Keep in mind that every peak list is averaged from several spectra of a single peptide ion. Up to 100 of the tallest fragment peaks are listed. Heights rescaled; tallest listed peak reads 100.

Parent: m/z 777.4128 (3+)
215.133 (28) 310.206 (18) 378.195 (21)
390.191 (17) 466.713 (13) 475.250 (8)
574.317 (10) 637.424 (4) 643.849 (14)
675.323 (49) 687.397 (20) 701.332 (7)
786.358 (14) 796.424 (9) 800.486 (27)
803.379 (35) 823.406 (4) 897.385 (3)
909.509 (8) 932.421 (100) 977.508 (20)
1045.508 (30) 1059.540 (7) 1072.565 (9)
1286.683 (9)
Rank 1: TLYPVLLSNGNLIEQGDLEGGK - firm
Mods: none | Theoretical neutral mass: 2329.2165 Da | Share of listed intensity explained: 81% | Backbone bonds with an ion: 11 of 21 | Stretches of unproven order: T1-L2, S8-L12, G16-L18, E19-K22
Peaks accounted for:
215.133 b2
310.206 internal PVL
378.195 b3
390.191 y4
466.713 y9++
475.250 b4
574.317 b5
675.323 y7
687.397 b6
786.358 y8-NH3
800.486 b7
803.379 y8
932.421 y9
1045.508 y10

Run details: Taxon: Zea mays. Fragmentation = CID.